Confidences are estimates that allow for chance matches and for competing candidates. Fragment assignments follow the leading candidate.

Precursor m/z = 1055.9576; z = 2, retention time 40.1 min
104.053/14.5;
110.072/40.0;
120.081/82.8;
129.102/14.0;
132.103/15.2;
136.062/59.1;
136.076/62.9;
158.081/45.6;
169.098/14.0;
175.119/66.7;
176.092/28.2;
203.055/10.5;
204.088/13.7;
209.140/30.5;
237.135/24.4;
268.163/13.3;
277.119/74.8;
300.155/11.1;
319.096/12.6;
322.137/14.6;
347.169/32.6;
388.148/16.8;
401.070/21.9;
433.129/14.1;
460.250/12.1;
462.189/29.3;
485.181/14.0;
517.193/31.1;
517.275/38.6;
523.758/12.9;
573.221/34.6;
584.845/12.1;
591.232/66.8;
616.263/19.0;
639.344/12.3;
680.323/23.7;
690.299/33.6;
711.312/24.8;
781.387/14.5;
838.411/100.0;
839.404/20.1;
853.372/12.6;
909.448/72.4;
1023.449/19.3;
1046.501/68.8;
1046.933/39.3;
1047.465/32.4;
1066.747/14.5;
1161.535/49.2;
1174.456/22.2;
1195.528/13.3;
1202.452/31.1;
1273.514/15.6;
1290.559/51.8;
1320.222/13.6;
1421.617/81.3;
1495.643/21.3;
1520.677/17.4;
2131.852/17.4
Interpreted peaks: {"104.05": "imm(M)", "110.07": "imm(H)", "120.08": "imm(F)", "136.08": "imm(Y)", "175.12": "y(1)", "277.12": "internal-EF", "347.17": "y(3)", "388.15": "b(3)-17", "460.25": "y(4)", "517.28": "y(5)", "523.76": "y(10)^2", "573.22": "b(4)-18", "591.23": "b(4)", "680.32": "y(6)", "690.30": "b(5)", "711.31": "y(13)^2", "781.39": "y(7)", "838.41": "y(8)", "909.45": "y(9)", "1046.50": "y(10)", "1047.47": "p-17^2", "1161.54": "y(11)", "1273.51": "b(10)", "1290.56": "y(12)", "1421.62": "y(13)", "1520.68": "y(14)"}
What it could be:
1. QEFE(+57.02)VMEDHAGTYGLGDR - tentative
2. (+57.02)-QEFEVMEDHAGTYGLGDR - speculative
3. QE(+57.02)FEVMEDHAGTYGLGDR - speculative
Measured neutral mass: 2109.901 Da

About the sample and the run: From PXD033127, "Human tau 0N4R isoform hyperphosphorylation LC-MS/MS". Taxonomy: Homo sapiens. The sample: material: recombinant tau 0N4R protein; genotype: wild type tau; treatment: PKA then GSK-3beta phosphorylation. Protease: trypsin. Acquisition instrument: Q Exactive.